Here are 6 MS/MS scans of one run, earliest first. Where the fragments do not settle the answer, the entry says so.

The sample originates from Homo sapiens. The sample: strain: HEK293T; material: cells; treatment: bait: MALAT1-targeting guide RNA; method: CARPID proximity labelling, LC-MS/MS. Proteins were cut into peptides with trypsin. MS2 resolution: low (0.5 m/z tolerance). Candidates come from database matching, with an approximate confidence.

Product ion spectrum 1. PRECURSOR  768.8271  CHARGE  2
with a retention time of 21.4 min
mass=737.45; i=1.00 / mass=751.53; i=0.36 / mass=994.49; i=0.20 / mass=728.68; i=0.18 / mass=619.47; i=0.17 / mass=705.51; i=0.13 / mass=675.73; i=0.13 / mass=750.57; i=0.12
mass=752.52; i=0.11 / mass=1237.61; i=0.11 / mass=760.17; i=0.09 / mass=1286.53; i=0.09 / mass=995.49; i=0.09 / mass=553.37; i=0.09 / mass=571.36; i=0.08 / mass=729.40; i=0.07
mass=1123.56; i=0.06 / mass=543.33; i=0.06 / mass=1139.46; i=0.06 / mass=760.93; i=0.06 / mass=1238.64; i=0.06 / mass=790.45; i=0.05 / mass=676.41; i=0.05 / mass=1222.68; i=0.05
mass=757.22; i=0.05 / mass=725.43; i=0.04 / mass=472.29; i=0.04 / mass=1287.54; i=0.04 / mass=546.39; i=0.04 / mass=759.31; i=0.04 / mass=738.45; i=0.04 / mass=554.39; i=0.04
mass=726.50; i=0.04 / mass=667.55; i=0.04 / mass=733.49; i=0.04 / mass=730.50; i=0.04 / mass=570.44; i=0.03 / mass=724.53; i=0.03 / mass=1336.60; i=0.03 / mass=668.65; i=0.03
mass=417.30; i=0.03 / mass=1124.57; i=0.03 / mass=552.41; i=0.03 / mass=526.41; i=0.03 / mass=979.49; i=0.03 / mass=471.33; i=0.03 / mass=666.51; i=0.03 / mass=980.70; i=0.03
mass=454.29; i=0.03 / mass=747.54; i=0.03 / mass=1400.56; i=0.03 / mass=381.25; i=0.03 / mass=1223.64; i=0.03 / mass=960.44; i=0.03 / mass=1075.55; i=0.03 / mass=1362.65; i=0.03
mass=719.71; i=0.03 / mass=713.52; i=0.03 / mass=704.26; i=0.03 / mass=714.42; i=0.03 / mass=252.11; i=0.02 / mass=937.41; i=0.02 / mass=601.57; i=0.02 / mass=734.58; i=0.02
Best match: DAINQ[+0.9840]GM[+15.9949]DEELER (0.95)
Annotated peaks: {"y3": 417.30, "b5-NH3": 526.41, "b5": 543.33, "y4": 546.39, "y9-H2O^2": 553.37, "y10^2": 619.47, "y11^2": 675.73, "b7-H2O": 729.40, "precursor-H2O^2": 760.17, "y6": 790.45, "y7": 937.41, "y8": 994.49, "y8 13C": 995.49, "y9": 1123.56, "y9 13C": 1124.57, "y10": 1237.61, "y10 13C": 1238.64, "b12": 1362.65}

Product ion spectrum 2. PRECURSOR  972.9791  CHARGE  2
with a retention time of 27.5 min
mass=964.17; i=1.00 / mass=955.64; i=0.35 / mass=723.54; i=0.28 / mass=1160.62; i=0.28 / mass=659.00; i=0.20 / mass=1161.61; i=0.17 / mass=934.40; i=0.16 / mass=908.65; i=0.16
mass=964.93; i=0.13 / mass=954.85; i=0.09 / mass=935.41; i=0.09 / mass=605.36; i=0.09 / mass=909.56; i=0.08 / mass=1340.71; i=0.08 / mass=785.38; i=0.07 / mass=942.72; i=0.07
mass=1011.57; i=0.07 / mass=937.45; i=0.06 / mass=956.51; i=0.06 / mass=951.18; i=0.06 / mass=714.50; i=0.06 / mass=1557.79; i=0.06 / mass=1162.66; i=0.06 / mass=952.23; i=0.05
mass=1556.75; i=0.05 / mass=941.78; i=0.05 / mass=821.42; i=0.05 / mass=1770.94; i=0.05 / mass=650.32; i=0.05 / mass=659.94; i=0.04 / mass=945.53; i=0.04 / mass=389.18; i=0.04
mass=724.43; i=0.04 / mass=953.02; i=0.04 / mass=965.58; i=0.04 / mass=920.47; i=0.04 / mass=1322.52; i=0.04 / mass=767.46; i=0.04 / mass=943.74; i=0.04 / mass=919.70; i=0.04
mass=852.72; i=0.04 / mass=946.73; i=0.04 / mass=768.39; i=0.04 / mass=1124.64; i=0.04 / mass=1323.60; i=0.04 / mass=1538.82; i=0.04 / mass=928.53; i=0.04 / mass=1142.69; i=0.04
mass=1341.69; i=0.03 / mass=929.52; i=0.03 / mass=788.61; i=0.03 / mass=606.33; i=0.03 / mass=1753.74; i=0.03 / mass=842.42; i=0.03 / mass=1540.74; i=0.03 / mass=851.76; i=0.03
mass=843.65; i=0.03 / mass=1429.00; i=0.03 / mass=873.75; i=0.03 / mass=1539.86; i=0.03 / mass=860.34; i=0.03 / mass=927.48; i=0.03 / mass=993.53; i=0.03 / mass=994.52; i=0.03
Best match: Q[+0.9840]LQEERPELSESELTR (0.60); else QLQ[+0.9840]EERPELSESELTR (0.35)
These differ only in where the modification sits.
Annotated peaks under the best match: {"y3": 389.18, "y5": 605.36, "y5 13C": 606.33, "y11^2": 659.00, "y12^2": 723.54, "b6-H2O": 767.46, "b6": 785.38, "y7": 821.42, "y15^2": 908.65, "y8": 934.40, "y8 13C": 935.41, "precursor-H2O^2": 964.17, "b8-H2O": 993.53, "b8-NH3": 994.52, "b8": 1011.57, "b9": 1124.64, "y10-H2O": 1142.69, "y10": 1160.62, "y10 13C": 1161.61, "b11": 1340.71, "b11 13C": 1341.69, "b13-H2O": 1538.82, "y13-NH3": 1557.79, "b15": 1770.94}

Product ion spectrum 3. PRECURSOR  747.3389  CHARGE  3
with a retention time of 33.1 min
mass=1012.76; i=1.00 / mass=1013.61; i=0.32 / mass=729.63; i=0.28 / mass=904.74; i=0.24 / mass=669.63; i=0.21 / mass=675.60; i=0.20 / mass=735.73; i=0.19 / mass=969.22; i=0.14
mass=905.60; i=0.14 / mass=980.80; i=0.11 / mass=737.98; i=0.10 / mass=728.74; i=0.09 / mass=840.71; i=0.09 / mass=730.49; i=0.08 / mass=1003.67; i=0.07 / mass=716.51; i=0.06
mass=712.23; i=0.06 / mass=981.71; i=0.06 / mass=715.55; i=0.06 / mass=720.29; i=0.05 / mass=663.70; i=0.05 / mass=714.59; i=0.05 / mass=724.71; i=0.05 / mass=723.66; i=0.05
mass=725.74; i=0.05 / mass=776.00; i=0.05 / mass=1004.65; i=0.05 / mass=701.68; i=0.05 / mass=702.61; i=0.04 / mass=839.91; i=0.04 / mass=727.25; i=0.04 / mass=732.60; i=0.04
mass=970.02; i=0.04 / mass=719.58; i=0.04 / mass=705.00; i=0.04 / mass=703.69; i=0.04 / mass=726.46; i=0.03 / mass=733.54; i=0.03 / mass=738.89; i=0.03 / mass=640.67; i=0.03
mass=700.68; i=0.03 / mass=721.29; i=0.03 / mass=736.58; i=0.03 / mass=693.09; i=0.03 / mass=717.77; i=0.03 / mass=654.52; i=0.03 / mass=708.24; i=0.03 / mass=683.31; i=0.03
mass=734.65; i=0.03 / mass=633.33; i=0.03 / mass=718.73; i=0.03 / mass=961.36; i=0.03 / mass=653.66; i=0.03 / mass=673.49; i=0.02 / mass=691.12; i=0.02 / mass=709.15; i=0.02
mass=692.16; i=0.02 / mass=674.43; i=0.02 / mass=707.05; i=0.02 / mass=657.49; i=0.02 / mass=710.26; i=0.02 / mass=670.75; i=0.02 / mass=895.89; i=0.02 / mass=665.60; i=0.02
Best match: SESQ[+0.9840]EEM[+15.9949]LQVFNVETHTSK (0.30); else SESQEEM[+15.9949]LQ[+0.9840]VFNVETHTSK (0.10)
These differ only in where the modification sits.
Annotated peaks under the best match: {"y17^3": 675.60, "y15^2": 904.74, "y16^2": 969.22, "y17^2": 1012.76}

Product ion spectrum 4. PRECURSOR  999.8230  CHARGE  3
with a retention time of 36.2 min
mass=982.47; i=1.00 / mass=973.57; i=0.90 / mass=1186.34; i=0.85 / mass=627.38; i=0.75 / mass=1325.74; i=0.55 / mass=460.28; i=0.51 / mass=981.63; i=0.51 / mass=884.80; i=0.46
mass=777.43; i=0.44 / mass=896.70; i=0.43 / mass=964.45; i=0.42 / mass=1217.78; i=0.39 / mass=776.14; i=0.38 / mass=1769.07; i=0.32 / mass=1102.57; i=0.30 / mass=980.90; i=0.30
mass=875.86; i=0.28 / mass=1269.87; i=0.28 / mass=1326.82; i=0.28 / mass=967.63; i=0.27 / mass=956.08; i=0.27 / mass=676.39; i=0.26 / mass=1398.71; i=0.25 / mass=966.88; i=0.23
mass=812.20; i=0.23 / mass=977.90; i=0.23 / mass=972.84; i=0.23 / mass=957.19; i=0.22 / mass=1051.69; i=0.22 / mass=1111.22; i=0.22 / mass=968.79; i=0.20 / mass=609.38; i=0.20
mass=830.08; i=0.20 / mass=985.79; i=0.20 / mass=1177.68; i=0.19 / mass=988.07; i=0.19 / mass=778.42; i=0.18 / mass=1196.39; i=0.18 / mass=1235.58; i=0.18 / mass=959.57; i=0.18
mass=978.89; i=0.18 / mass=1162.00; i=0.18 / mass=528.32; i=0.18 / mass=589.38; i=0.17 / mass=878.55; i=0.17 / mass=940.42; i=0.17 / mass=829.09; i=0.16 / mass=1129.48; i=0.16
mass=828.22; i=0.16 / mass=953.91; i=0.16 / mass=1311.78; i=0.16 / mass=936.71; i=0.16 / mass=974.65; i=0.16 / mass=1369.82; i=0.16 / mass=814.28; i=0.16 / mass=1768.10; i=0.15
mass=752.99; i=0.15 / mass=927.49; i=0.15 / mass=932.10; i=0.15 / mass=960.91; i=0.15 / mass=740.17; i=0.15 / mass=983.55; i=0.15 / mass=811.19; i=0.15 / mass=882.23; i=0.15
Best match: TPETVVPTAPELQASASTDQ[+0.9840]PVTSEPTSR (0.70); else TPETVVPTAPELQ[+0.9840]ASASTDQPVTSEPTSR (0.15)
These differ only in where the modification sits.
Annotated peaks under the best match: {"y4": 460.28, "b5": 528.32, "y5": 589.38, "b6-H2O or y11^2": 609.38, "b6": 627.38, "y6": 676.39, "y7": 777.43, "y7 13C": 778.42, "b9-H2O": 878.55, "y17^2 or b18-H2O^2": 882.23, "b9": 896.70, "y9": 973.57, "y9 13C": 974.65, "y20^2": 1051.69, "y10": 1102.57, "b22^2": 1111.22, "y23^2": 1186.34, "y11 or b12-H2O": 1217.78, "y24^2 or b12": 1235.58, "b25^2": 1269.87}

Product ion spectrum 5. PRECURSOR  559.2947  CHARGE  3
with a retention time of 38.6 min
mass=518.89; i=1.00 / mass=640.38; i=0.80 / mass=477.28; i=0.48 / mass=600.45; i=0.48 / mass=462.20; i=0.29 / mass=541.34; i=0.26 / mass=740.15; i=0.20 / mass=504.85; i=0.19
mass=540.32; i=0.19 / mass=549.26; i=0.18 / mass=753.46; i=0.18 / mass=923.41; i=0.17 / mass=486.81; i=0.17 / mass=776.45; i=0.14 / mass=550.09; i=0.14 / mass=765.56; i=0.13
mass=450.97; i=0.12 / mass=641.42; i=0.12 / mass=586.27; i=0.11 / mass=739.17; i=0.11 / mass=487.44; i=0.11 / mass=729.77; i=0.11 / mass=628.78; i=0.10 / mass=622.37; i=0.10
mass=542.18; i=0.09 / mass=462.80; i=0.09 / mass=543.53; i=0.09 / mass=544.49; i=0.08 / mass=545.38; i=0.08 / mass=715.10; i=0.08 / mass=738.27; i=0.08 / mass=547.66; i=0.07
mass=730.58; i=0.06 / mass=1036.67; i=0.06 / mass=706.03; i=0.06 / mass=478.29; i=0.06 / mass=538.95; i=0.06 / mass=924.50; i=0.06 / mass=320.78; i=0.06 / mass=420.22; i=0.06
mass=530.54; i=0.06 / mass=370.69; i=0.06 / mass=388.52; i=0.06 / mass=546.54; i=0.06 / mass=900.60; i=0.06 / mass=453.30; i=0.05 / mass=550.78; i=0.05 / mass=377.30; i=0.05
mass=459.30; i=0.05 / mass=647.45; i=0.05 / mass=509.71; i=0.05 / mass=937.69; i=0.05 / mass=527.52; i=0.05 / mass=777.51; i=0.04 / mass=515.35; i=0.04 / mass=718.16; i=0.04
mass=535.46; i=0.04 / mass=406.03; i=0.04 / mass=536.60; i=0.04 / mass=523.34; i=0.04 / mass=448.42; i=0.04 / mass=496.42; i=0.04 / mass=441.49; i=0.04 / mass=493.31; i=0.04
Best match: LHGLPEQ[+0.9840]FLYGTATK (0.98)
Annotated peaks: {"y6^2": 320.78, "y7^2": 377.30, "y4": 420.22, "y8^2": 450.97, "y5-H2O": 459.30, "b8^2": 462.20, "y5": 477.28, "y5 13C": 478.29, "y9^2": 515.35, "b9^2": 518.89, "b10^2": 600.45, "y6-H2O": 622.37, "b11^2 or y11^2": 628.78, "y6": 640.38, "y6 13C": 641.42, "b6": 647.45, "b13^2": 715.10, "y7": 753.46, "b14^2": 765.56, "b7": 776.45, "b7 13C": 777.51, "y8": 900.60, "b8": 923.41, "b8 13C": 924.50, "b9": 1036.67}

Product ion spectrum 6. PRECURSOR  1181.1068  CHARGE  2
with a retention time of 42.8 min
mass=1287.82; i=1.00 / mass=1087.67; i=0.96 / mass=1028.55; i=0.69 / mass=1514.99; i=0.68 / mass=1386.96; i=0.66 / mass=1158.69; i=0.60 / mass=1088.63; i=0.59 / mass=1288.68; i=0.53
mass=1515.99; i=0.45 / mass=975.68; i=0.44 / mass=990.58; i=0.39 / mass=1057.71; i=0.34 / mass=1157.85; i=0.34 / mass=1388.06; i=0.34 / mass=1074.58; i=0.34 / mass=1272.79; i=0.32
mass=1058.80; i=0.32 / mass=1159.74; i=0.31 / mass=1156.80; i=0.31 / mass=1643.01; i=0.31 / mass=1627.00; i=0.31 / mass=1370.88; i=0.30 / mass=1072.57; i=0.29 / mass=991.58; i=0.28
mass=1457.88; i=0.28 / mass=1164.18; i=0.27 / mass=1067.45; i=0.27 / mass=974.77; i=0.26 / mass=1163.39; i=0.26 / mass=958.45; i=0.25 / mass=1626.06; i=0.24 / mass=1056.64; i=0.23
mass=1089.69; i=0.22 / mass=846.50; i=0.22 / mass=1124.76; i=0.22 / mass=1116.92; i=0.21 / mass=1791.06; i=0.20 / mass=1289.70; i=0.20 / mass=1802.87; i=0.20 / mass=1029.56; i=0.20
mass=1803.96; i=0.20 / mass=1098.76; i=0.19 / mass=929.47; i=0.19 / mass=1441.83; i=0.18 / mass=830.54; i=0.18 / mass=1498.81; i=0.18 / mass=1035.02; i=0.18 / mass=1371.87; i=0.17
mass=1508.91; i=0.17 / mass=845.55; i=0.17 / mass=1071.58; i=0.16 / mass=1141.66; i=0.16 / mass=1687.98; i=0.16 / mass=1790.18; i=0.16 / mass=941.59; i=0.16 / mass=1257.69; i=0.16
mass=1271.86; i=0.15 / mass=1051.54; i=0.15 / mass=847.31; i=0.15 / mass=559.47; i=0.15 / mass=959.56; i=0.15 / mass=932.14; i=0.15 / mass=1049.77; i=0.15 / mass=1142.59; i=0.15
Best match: unassigned